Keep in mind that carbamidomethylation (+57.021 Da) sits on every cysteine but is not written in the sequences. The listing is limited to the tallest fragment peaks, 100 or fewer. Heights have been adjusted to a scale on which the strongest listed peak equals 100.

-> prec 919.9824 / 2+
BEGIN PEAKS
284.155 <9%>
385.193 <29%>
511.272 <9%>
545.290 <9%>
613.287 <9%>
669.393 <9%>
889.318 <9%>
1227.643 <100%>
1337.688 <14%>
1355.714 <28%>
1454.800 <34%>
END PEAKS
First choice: TPWVQPLLMDLSPWR [90%]
Mods: none | Calculated mass: 1837.9549 Da | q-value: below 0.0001 | From protein: Vitamin K-dependent gamma-carboxylase (Ggcx, Q9QYC7) | Residues: 499-513 | Taxon: Mus musculus | Precursor neutral mass: 1837.950 Da
Peak identities: b3 385.193; internal PWVQ 511.272; y4 545.290; y11 1355.714; y12 1454.800

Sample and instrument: Biological source: Mus musculus. Digest: trypsin. The instrument was TripleTOF 5600.